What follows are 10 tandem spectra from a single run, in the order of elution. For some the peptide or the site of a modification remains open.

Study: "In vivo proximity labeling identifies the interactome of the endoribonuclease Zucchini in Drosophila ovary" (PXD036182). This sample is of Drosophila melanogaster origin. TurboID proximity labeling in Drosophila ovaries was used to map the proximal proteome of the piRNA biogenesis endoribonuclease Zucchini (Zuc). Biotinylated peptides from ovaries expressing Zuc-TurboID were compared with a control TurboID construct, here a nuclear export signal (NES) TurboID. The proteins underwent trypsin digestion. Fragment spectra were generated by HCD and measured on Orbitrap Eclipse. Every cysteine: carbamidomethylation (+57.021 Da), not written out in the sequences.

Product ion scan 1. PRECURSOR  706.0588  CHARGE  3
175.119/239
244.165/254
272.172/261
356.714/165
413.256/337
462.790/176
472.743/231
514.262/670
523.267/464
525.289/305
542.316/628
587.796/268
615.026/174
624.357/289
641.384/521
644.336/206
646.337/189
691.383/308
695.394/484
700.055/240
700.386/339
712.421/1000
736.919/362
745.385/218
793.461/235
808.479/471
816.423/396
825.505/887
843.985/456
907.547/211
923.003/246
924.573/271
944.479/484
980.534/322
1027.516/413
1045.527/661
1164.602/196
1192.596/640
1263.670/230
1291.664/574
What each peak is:
175.12 → y1
272.17 → y2
542.32 → y5
641.38 → y6
712.42 → y7
356.71 → y7++
825.51 → y8
413.26 → y8++
924.57 → y9
462.79 → y9++
736.92 → y14++
793.46 → y15++
843.99 → y16++
615.03 → y17+++
644.34 → b6
745.39 → b7
816.42 → b8
944.48 → b9
472.74 → b9++
1045.53 → b10
523.27 → b10++
1192.60 → b11
1291.66 → b12
646.34 → b12++
923.00 → b18++
525.29 → y5-NH3
624.36 → y6-NH3
695.39 → y7-NH3
808.48 → y8-NH3
907.55 → y9-NH3
1027.52 → b10-H2O
514.26 → b10-H2O++
587.80 → b11-H2O++
1164.60 → a11
1263.67 → a12
700.06 → precursor-H2O+++
700.39 → precursor-NH3+++
Best match: SGERTITAQTFVIAVGGRPR
Confidence in the match: 0.99
Backbone bonds with an ion: 15 of 19 | Protein: Thioredoxin reductase 1, mitochondrial (Trxr1, P91938) | Stretches of unproven order: S1-E3, G16-R18

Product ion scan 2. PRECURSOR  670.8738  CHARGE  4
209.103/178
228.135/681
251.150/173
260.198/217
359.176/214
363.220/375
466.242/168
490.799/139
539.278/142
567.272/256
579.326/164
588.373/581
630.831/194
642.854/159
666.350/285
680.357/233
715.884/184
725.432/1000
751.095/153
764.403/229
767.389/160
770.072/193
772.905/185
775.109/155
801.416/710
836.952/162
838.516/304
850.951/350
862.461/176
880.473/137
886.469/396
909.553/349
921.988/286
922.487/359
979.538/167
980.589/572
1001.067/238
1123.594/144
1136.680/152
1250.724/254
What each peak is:
260.20 → y2
588.37 → y5
725.43 → y6
363.22 → y6++
838.52 → y7
909.55 → y8
980.59 → y9
490.80 → y9++
1136.68 → y11
1250.72 → y12
1001.07 → y20++
751.10 → y22+++
228.14 → b2
359.18 → b3
567.27 → b5
680.36 → b6
767.39 → b7
880.47 → b8
979.54 → b9
1123.59 → b11
630.83 → b12++
666.35 → b13++
715.88 → b14++
772.91 → b15++
801.42 → b16++
850.95 → b17++
886.47 → b18++
921.99 → b19++
770.07 → b23+++
862.46 → b8-H2O
539.28 → a5
209.10 → internal AH
251.15 → internal HL
466.24 → internal IHSQ
922.49 → b19++ M+1
Best match: INMAHLSIVGSHAVNGVAAIHSQILK
Confidence in the match: 0.99
Backbone bonds with an ion: 21 of 25 | Protein: Glycogen phosphorylase (Glyp, Q9XTL9) | Stretches of unproven order: I1-N2, G10-S11, S22-Q23, L25-K26

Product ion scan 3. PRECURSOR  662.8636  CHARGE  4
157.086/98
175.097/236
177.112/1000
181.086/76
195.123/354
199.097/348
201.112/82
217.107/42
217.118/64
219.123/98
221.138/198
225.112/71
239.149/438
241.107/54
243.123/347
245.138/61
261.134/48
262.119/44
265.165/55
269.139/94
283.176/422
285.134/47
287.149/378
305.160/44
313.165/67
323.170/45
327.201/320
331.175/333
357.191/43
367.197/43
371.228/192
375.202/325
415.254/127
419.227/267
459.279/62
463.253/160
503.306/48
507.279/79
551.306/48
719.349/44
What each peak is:
719.35 → y5
Best match: ISIQNRRTLDLIGAKSYFYFSR
Confidence in the match: 0.60

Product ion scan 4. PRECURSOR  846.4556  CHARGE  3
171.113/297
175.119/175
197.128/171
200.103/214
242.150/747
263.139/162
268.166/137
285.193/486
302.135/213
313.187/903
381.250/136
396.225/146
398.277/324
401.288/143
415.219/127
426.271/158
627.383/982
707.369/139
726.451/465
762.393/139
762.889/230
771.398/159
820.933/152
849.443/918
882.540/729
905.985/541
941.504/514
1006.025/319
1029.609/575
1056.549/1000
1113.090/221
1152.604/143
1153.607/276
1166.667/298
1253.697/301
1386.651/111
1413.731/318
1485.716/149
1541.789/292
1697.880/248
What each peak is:
175.12 → y1
401.29 → y3
627.38 → y5
726.45 → y6
882.54 → y8
1029.61 → y9
1166.67 → y10
1253.70 → y11
1413.73 → y12
707.37 → y12++
1541.79 → y13
771.40 → y13++
820.93 → y14++
1697.88 → y15
849.44 → y15++
905.99 → y16++
941.50 → y17++
1006.03 → y18++
1056.55 → y19++
1113.09 → y20++
171.11 → b2
242.15 → b3
313.19 → b4
426.27 → b5
762.39 → y13-H2O++
762.89 → y13-NH3++
285.19 → a4
398.28 → a5
197.13 → internal VP
200.10 → internal GAA
302.14 → internal TEA
415.22 → internal AITE
Best match: LGAAITEAIGVQCSHFGVVPEILR
Confidence in the match: 0.99
Backbone bonds with an ion: 19 of 23 | Protein: Nucleolar protein 56 (Nop56, Q8IGT5) | Stretches of unproven order: L1-G2, G17-V18, P20-E21

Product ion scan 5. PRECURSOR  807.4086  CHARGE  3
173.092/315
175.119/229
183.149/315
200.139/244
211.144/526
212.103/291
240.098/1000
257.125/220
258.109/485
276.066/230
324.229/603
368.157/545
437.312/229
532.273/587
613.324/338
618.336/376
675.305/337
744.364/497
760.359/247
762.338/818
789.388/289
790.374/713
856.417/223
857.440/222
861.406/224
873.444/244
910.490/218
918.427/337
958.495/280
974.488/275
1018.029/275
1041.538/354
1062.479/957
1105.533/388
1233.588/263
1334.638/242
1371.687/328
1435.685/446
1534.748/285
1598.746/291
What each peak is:
175.12 → y1
613.32 → y5
760.36 → y6
873.44 → y7
974.49 → y8
1105.53 → y9
1233.59 → y10
1334.64 → y11
1435.69 → y12
1598.75 → y13
856.42 → y14++
1018.03 → y17++
258.11 → b2
910.49 → y8-CH4SO
1041.54 → y9-CH4SO
1371.69 → y12-CH4SO
1534.75 → y13-CH4SO
240.10 → b2-H2O
368.16 → b3-H2O
324.23 → internal PLL
437.31 → internal PLLL
Best match: EQQPLLLYTTQMTIM[Oxidation]GMHLR
Confidence in the match: 0.70
Competing matches: EQQPLLLYTTQM[Oxidation]TIMGMHLR (0.25)
The site of the modification is ambiguous.

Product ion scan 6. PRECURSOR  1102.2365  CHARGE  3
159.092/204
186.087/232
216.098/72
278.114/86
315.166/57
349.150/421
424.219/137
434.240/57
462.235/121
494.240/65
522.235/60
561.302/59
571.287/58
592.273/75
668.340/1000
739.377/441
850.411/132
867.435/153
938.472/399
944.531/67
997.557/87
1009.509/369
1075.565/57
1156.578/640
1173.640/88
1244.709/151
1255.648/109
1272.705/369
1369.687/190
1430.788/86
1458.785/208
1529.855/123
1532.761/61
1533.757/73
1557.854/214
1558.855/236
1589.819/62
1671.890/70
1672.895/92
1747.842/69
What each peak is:
424.22 → y4
571.29 → y5
668.34 → y6
739.38 → y7
867.44 → y8
938.47 → y9
1009.51 → y10
1156.58 → y11
1255.65 → y12
1369.69 → y13
1532.76 → y14
1747.84 → y16
186.09 → b2
349.15 → b3
462.24 → b4
561.30 → b5
944.53 → b9
1173.64 → b12
1272.71 → b13
1458.79 → b14
1557.85 → b15
1671.89 → b16
850.41 → y8-NH3
997.56 → b10-H2O
434.24 → a4
1244.71 → a13
1430.79 → a14
1529.86 → a15
216.10 → internal NT
278.11 → internal NY
315.17 → internal VNT
522.24 → internal PFGGY
159.09 → immonium W
1533.76 → y14 M+1
1558.86 → b15 M+1
1672.90 → b16 M+1
Best match: ANYIVGGLRAGTVWVNTYNVFAAQAPFGGYK
Confidence in the match: 0.99
Backbone bonds with an ion: 21 of 30 | Protein: aldehyde dehydrogenase (NAD(+)) (Aldh, A9J7N9) | Stretches of unproven order: A1-N2, G6-R9, A10-T12, G28-K31

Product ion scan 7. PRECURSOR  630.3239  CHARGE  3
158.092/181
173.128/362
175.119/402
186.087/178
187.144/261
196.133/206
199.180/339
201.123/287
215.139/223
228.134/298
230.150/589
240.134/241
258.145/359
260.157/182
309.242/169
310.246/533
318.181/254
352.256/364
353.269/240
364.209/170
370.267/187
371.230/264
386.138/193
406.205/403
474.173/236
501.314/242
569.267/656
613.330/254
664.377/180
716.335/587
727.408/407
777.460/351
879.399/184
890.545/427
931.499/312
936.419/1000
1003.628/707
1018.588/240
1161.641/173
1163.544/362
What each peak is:
175.12 → y1
406.21 → y4
569.27 → y5
716.34 → y6
879.40 → y7
936.42 → y8
1163.54 → y11
186.09 → b2
613.33 → b6
158.09 → a2
228.13 → internal LGG
Best match: NALSNLLGGIGYFYGSSR
Confidence in the match: 0.99
Backbone bonds with an ion: 9 of 17 | Stretches of unproven order: N1-A2, L3-L6, G8-I10, G15-S17

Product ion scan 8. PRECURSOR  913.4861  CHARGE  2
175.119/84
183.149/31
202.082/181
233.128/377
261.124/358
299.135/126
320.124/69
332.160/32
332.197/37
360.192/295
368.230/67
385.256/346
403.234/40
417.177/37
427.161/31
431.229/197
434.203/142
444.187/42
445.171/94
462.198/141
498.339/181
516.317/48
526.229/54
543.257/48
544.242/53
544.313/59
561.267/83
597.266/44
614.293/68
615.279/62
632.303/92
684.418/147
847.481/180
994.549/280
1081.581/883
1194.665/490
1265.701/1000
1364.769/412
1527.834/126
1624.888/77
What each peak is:
175.12 → y1
385.26 → y3
498.34 → y4
684.42 → y5
847.48 → y6
994.55 → y7
1081.58 → y8
1194.67 → y9
1265.70 → y10
1364.77 → y11
1527.83 → y12
1624.89 → y13
202.08 → b2
299.14 → b3
462.20 → b4
561.27 → b5
632.30 → b6
368.23 → y3-NH3
444.19 → b4-H2O
445.17 → b4-NH3
543.26 → b5-H2O
544.24 → b5-NH3
614.29 → b6-H2O
615.28 → b6-NH3
434.20 → a4
233.13 → internal PY-CO
261.12 → internal PY
360.19 → internal PYV
431.23 → internal PYVA
544.31 → internal PYVAI
Best match: SNPYVAISFYWLPLR
Confidence in the match: 0.99
Backbone bonds with an ion: 12 of 14 | Protein: pyridoxal 5'-phosphate synthase (sgll, Q9VHZ5) | Stretches of unproven order: S1-N2, P13-L14

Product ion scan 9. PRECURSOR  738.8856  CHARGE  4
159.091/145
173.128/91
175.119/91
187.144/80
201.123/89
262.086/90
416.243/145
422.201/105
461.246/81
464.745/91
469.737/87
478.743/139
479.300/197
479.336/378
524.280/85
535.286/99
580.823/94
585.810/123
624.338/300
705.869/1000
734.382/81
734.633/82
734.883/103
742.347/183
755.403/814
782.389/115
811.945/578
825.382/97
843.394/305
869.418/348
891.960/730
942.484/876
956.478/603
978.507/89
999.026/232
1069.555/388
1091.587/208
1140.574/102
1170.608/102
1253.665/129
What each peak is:
175.12 → y1
461.25 → y5
416.24 → y8++
524.28 → y10++
580.82 → y11++
624.34 → y12++
705.87 → y13++
755.40 → y14++
811.95 → y15++
891.96 → y16++
942.48 → y17++
999.03 → y18++
742.35 → b6
843.39 → b7
422.20 → b7++
956.48 → b8
478.74 → b8++
1069.56 → b9
535.29 → b9++
1170.61 → b10
585.81 → b10++
825.38 → b7-H2O
469.74 → b8-H2O++
734.38 → precursor-H2O++++
734.63 → precursor-NH3++++
173.13 → internal SI-CO
201.12 → internal SI
262.09 → internal TC
734.88 → precursor-NH3++++ M+1
Best match: NNREIDTLLTCLVYSITDRTISGAAR
Confidence in the match: 0.99
Backbone bonds with an ion: 14 of 25 | Protein: SD10334p (unc-45, Q960B1) | Stretches of unproven order: N1-D6, T17-D18, R19-I21, S22-A25

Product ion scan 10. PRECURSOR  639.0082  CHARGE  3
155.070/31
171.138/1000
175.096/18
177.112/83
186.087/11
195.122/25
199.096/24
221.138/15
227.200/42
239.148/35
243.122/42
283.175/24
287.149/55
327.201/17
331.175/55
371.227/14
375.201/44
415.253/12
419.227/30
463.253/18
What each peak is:
186.09 → b2
Best match: GQIDSVIHMFVELALSR
Confidence in the match: 0.60